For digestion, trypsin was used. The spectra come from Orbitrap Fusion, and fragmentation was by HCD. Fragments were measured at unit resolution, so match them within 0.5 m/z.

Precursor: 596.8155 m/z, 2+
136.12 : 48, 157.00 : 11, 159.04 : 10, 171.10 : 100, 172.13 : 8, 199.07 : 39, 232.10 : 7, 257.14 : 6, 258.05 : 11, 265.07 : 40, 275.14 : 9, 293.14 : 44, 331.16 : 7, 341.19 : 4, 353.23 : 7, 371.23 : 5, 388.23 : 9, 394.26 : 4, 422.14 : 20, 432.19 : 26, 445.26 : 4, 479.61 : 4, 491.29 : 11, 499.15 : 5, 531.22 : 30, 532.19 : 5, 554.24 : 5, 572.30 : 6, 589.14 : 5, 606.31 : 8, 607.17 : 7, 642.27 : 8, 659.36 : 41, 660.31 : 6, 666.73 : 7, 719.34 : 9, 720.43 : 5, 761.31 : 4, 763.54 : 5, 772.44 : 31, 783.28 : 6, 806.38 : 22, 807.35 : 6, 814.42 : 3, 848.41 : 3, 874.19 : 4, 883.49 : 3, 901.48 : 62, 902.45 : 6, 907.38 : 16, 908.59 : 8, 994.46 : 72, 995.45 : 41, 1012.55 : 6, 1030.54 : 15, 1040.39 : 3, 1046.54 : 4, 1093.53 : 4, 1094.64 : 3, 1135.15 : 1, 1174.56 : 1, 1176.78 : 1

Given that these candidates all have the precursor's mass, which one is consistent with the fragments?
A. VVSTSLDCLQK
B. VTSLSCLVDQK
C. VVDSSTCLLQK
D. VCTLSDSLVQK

Answer: A

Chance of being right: 0.99
Peak labels: 171.10 a(2) | 199.07 b(2) | 257.14 y(2)-18 | 258.05 y(2)-17 or a(3) | 275.14 y(2) | 371.23 y(3)-17 | 388.23 y(3) | 491.29 y(4) | 606.31 y(5) | 719.34 y(6) | 720.43 y(6) M+1 | 806.38 y(7) | 807.35 y(7) M+1 | 907.38 y(8) | 994.46 y(9) | 995.45 y(9) M+1 | 1046.54 b(10) | 1093.53 y(10) | 1094.64 y(10) M+1